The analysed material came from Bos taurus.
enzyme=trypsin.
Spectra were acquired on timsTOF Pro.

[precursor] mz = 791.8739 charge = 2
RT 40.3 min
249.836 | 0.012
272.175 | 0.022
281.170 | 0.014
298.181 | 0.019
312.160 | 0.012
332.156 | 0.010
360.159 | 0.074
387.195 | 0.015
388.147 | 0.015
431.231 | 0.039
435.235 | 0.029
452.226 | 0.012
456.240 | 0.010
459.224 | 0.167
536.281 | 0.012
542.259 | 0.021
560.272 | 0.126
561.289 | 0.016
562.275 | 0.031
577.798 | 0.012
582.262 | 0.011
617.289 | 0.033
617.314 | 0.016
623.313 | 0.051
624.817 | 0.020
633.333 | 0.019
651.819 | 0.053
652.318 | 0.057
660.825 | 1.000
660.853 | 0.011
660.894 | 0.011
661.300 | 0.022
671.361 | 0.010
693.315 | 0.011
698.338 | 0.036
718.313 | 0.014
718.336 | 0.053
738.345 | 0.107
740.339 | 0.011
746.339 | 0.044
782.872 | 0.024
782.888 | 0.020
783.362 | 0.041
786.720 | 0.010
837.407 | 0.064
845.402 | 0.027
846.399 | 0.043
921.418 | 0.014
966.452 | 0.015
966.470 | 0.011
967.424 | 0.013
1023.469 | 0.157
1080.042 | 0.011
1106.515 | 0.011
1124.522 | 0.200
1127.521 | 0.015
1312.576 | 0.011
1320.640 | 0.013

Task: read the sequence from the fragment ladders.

Charge 2+ and m/z 791.8739 put the neutral mass of the precursor at 1581.733 Da.

With water plus a proton (19.018) as the starting point, the y ladder from the C-terminus reads:
y2 272.175: +253.157 = perhaps P + R (order unknown)
y3 435.235: +163.060 = Y
y4 536.281: +101.046 = T
y5 623.313: +87.032 = S
y6 738.345: +115.032 = perhaps D
y7 837.407: +99.062 = V
y8 966.452: +129.045 = E
y9 1023.469: +57.017 = G
y10 1124.522: +101.053 = T
y12 1320.640: +196.118 = perhaps P + V (order unknown)
Mass difference, last y ion to MH+: 262.10 = perhaps D + F, or M + M (order unknown)

b ladder as read from the N-terminus, with a proton (1.007) as the base:
b ion 360.159: +359.152 = a gap of unknown composition
b ion 459.224: +99.065 = V
b ion 560.272: +101.048 = T
b ion 617.289: +57.017 = G
b ion 746.339: +129.050 = E
b ion 845.402: +99.063 = V

b 360.159 plus y 1320.640 differs from the neutral mass plus two protons by 97.05 = P

These singly charged ions give only part of the sequence: {262.10}PVTGEV{115.032}STY{253.157}.

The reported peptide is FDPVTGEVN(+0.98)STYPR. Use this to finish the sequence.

FD accounts for the 262.10 gap (calc. 262.095).
N(+0.98) accounts for the 115.032 gap (calc. 115.027).
PR accounts for the 253.157 gap (calc. 253.154).
Its calculated mass is 1581.731 Da, and the precursor gives 1581.733.

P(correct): 99%
Annotated peaks:
| m/z | ion |
|---|---|
| 272.175 | y2 |
| 332.156 | a3 |
| 360.159 | b3 |
| 431.231 | a4 |
| 435.235 | y3 |
| 459.224 | b4 |
| 536.281 | y4 |
| 542.259 | b5-18 |
| 560.272 | b5 |
| 617.289 | b6 |
| 623.313 | y5 |
| 651.819 | y12-18^2+ |
| 652.318 | y12-17^2+ |
| 660.825 | y12^2+ |
| 718.336 | y13^2+ |
| 738.345 | y6 |
| 746.339 | b7 |
| 782.872 | p-18^2+ |
| 783.362 | p-17^2+ |
| 837.407 | y7 |
| 845.402 | b8 |
| 966.452 | y8 |
| 1023.469 | y9 |
| 1106.515 | y10-18 |
| 1124.522 | y10 |
| 1320.640 | y12 |